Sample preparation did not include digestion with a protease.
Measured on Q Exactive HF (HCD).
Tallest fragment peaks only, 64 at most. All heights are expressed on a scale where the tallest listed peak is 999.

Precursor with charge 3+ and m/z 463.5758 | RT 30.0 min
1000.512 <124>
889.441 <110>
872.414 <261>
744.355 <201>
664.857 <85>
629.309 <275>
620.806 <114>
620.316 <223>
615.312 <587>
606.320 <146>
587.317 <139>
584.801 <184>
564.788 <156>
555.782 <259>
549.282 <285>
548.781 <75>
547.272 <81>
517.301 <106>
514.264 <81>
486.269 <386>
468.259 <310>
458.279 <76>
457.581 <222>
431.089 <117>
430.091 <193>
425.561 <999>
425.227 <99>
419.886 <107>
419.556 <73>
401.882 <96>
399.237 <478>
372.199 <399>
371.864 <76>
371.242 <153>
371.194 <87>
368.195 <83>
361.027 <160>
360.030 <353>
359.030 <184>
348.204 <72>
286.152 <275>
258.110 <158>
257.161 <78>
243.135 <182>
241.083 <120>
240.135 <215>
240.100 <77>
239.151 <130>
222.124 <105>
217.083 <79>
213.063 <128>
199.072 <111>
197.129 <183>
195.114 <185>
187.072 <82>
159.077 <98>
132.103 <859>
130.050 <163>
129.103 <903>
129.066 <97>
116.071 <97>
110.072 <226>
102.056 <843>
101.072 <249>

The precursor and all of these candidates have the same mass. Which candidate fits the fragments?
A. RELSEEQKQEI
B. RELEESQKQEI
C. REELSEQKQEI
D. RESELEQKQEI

Best fit: A

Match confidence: almost certain, 99%
Annotated peaks: 101.072 = Imm-Q, 102.056 = Imm-E, 132.103 = y1+, 243.135 = y2-H2O+, 286.152 = b2+, 371.194 = y3-H2O+, 371.242 = a3+, 399.237 = b3+, 468.259 = b4-H2O+, 486.269 = b4+, 514.264 = internal-EQKQ, 517.301 = y4+, 555.782 = b9-H2O++, 564.788 = b9++, 587.317 = a5+, 615.312 = b5+, 629.309 = b10++, 744.355 = b6+, 872.414 = b7+, 1000.512 = b8+